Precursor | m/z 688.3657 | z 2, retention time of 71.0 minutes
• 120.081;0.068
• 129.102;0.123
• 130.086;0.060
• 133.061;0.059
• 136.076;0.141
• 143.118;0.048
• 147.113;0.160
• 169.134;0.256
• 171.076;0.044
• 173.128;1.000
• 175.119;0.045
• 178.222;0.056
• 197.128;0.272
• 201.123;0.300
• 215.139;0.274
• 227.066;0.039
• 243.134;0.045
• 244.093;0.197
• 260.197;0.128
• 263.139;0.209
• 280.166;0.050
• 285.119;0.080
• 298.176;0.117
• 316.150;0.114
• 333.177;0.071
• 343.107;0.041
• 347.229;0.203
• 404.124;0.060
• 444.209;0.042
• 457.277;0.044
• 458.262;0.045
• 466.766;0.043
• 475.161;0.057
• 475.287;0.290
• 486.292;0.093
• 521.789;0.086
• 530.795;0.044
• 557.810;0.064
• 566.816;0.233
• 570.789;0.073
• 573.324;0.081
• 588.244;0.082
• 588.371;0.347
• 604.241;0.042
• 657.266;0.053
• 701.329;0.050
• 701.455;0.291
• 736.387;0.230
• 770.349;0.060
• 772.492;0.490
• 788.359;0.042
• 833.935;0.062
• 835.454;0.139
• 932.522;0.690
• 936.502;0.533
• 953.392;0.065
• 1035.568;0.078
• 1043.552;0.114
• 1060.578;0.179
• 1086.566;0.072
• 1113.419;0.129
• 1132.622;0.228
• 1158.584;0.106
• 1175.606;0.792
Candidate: SIDQC(+57.02)ALIQSIK
Match confidence: near certain
PTMs: carbamidomethylation on C5 | Precursor error: -0.6 ppm | Specificity: one end was not made by the enzyme
Ions assigned:
147.113 y1
260.197 y2
347.229 y3
475.287 y4
588.371 y5
701.455 y6
772.492 y7
932.522 y8
466.766 y8^2
1060.578 y9
530.795 y9^2
1175.606 y10
201.123 b2
316.150 b3
444.209 b4
604.241 b5
788.359 b7
129.102 y1-H2O
130.086 y1-NH3
457.277 y4-H2O
458.262 y4-NH3
1043.552 y9-NH3
521.789 y9-H2O^2
1158.584 y10-NH3
657.266 b6-H2O
770.349 b7-H2O
173.128 a2
244.093 int DQ
404.124 int DQC(+57.02)
475.161 int DQC(+57.02)A

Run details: Taxonomy: Homo sapiens. Decellularized ECM scaffolds homogenized, reduced (DTT), alkylated (CAA), deglycosylated (PNGase F), trypsin digested in SDC, C18 stage-tip desalted; nanoLC-MS/MS on ReproSil C18, 90 min gradient, Orbitrap Fusion Lumos, positive mode, DDA with HCD. Cleaved with trypsin. Mass spectrometer: Orbitrap Fusion Lumos. Fragmentation method: HCD.